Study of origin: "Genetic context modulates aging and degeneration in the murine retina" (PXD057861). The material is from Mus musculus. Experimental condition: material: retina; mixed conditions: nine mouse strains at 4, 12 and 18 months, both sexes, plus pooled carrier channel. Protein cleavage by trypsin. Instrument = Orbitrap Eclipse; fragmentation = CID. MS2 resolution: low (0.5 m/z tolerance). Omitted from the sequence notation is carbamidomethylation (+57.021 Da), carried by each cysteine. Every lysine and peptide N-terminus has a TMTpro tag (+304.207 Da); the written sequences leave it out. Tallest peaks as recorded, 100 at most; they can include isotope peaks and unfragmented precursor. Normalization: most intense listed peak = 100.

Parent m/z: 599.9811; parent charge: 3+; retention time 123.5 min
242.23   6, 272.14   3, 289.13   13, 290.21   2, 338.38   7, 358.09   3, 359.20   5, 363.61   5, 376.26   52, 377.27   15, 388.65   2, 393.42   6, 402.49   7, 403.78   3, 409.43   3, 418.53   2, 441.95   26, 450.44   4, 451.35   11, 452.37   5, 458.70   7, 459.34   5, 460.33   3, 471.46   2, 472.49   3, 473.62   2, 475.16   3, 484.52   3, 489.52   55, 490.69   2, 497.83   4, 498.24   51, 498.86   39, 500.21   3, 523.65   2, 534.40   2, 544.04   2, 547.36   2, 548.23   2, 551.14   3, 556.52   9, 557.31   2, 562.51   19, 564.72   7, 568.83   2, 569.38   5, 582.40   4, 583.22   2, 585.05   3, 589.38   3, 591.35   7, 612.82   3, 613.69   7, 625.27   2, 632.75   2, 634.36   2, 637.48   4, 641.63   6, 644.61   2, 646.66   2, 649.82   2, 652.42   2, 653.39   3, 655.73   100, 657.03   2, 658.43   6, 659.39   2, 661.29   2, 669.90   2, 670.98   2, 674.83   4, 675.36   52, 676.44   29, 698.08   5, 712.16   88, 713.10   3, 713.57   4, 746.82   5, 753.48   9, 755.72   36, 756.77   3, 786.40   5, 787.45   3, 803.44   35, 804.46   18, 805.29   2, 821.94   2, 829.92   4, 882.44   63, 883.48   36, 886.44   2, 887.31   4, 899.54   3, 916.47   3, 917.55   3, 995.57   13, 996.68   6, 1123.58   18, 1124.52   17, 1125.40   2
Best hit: DWFEIQWISNR
Confidence: confident, 99%
Mods: only the fixed ones
Calculated monoisotopic mass: 1796.9171 Da
Error: +2.5 ppm
Intensity explained: 70%
Stretches of unproven order: D1-F3, N10-R11
Assignments: b7^2 at 655.73; b8^2 at 712.16; b4 at 882.44; b5-H2O^2 or y4 at 489.52; y5 at 675.36; y3 at 376.26; b5^2 at 498.24; b9^2 at 755.72; b4 M+1 at 883.48; y6 at 803.44; y5 M+1 at 676.44; b4^2 at 441.95; b6^2 at 562.51; y6 M+1 at 804.46; b6 at 1123.58; y3 M+1 at 377.27; b5 at 995.57; y2 at 289.13; b3 at 753.48; y5^2 at 338.38; b5 M+1 at 996.68; y3-NH3 at 359.20; y7 at 916.47; y2-NH3 at 272.14